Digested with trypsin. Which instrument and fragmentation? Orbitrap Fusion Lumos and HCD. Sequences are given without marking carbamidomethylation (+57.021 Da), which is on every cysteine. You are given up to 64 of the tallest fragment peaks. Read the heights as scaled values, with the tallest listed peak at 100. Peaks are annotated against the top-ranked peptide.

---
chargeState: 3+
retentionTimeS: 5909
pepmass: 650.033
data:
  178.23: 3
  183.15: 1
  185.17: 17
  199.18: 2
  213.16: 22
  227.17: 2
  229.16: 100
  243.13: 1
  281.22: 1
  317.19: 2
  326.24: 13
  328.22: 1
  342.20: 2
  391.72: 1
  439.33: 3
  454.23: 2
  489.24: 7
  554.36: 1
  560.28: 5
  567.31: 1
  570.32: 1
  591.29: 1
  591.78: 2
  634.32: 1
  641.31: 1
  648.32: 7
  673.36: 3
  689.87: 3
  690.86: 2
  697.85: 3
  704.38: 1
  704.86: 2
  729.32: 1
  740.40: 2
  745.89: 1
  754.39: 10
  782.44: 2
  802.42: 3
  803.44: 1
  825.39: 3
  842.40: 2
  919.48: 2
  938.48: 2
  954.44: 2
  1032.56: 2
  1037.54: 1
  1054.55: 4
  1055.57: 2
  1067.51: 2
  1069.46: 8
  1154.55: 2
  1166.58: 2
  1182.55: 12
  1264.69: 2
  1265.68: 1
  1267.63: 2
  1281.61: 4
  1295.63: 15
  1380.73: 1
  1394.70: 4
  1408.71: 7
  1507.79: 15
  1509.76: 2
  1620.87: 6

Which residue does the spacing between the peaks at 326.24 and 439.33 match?
Subtraction gives 113.09, which matches the residue mass of leucine or isoleucine (L/I) (113.08).

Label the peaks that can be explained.
ion	m/z
a2	185.17
LL-CO internal	199.18
b2	213.16
LL internal	227.17
y2	229.16
EL internal	243.13
b3	326.24
y3	328.22
LLD internal	342.20
b4	439.33
PLNE internal	454.23
b5	554.36
b10-H2O++	567.31
b12++	689.87
b13++	754.39
b14-NH3++	802.42
b9	1054.55
b11	1264.69
y11	1265.68
b13	1507.79
y13	1509.76
b14	1620.87

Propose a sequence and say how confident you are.
* IVLLDESFHPLNELVPL | 0.99

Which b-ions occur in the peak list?
b2, b3, b4, b5, b9, b11, b12, b13 and b14.

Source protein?
Alpha-2-macroglobulin (A2M, Q7SIH1, Bos taurus), residues 148 to 164.

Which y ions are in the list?
y2, y3, y11 and y13.